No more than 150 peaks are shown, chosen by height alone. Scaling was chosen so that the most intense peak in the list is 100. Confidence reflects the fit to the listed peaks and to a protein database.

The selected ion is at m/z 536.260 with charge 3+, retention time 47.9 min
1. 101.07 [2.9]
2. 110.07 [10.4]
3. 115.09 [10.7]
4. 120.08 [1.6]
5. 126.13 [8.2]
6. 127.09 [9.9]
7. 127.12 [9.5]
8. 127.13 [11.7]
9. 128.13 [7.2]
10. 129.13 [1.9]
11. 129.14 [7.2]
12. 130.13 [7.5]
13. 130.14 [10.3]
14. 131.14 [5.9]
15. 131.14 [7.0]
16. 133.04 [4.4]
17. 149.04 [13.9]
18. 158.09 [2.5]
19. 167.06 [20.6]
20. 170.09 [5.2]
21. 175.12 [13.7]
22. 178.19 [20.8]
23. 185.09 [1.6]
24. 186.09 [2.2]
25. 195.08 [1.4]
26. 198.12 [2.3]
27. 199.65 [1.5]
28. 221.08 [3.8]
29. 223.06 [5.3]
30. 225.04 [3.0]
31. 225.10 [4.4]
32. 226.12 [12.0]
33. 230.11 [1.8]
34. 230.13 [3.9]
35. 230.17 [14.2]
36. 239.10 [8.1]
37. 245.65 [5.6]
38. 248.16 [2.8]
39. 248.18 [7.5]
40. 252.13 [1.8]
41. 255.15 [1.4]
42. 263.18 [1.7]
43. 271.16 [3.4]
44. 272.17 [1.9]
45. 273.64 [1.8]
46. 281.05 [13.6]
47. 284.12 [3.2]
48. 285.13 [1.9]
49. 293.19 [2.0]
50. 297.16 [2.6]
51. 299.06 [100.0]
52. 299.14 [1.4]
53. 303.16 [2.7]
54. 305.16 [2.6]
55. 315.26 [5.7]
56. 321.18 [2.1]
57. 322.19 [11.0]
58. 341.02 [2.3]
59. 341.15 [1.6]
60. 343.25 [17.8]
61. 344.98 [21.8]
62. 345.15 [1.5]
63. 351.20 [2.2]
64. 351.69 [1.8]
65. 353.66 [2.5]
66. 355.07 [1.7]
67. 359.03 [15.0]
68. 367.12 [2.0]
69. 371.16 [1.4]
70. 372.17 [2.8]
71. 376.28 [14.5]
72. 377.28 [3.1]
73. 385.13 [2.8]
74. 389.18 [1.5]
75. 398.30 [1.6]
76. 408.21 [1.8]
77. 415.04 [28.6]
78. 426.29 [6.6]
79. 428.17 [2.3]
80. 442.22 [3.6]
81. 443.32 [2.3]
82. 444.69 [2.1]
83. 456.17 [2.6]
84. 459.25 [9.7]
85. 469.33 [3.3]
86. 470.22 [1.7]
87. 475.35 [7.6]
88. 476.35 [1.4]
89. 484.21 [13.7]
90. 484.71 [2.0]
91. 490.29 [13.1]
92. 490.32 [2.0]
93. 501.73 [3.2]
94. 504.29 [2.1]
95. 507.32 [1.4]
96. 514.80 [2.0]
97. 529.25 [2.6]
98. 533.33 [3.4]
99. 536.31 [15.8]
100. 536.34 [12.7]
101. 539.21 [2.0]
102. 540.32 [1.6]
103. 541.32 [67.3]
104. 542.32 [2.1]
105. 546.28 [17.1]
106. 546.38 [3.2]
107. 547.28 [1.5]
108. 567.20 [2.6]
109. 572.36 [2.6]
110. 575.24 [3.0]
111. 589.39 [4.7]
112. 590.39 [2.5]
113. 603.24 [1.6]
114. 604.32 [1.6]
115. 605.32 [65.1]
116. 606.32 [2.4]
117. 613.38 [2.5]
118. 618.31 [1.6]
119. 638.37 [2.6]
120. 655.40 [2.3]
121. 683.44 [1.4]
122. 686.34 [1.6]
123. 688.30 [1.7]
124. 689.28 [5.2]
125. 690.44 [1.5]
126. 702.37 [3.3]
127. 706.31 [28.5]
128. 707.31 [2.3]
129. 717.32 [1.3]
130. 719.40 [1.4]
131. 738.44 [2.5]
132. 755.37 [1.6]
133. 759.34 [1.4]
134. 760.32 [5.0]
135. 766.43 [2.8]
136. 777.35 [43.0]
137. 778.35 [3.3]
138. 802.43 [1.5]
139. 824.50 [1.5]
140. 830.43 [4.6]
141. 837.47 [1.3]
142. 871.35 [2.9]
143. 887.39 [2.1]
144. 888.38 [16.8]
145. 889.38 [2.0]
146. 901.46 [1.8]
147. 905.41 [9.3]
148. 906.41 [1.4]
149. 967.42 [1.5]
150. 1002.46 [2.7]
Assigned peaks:
* 175.12 = y1
* 322.19 = y2
* 459.25 = y3
* 230.13 = y3^2
* 546.28 = y4
* 273.64 = y4^2
* 706.31 = y5
* 353.66 = y5^2
* 777.35 = y6
* 389.18 = y6^2
* 905.41 = y7
* 1002.46 = y8
* 501.73 = y8^2
* 343.25 = b1
* 490.29 = b2
* 605.32 = b3
* 702.37 = b4
* 830.43 = b5
* 901.46 = b6
* 158.09 = y1-17
* 305.16 = y2-17
* 442.22 = y3-17
* 529.25 = y4-17
* 688.30 = y5-18
* 689.28 = y5-17
* 345.15 = y5-17^2
* 759.34 = y6-18
* 760.32 = y6-17
* 887.39 = y7-18
* 888.38 = y7-17
* 444.69 = y7-17^2
* 426.29 = b2-64
* 541.32 = b3-64
* 638.37 = b4-64
* 766.43 = b5-64
* 837.47 = b6-64
* 315.26 = a1
* 802.43 = a5
* 297.16 = int. PQA
* 341.15 = int. DPQ
* 367.12 = int. C[Carbamidomethyl]SH-18
* 372.17 = int. SHF
* 385.13 = int. C[Carbamidomethyl]SH
* 456.17 = int. AC[Carbamidomethyl]SH
* 101.07 = Q immonium
* 110.07 = H immonium
* 120.08 = F immonium
* 133.04 = C(cam) immonium
* 230.17 = intact tag
* 126.13 = tag reporter
* 127.12 = tag reporter
* 127.13 = tag reporter
* 128.13 = tag reporter
* 129.13 = tag reporter
* 129.14 = tag reporter
* 130.13 = tag reporter
* 130.14 = tag reporter
* 131.14 = tag reporter
* 131.14 = tag reporter
* 542.32 = b3-64 iso1
* 547.28 = y4 iso1
* 606.32 = b3 iso1
* 707.31 = y5 iso1
* 778.35 = y6 iso1
* 889.38 = y7-17 iso1
* 906.41 = y7 iso1
Sequences that fit:
- [TMT6plex]-LM[Oxidation]DPQAC[Carbamidomethyl]SHFR - 99%
Intensity explained: 51%
From protein: Chymase (CMA1, P23946)
Taxon: Homo sapiens
Observed mass: 1605.758 Da

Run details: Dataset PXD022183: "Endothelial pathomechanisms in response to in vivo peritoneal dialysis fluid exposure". The sample was prepared from Homo sapiens. The proteins were cleaved with trypsin. The fragmentation method was HCD, and the measurements were made on Q Exactive.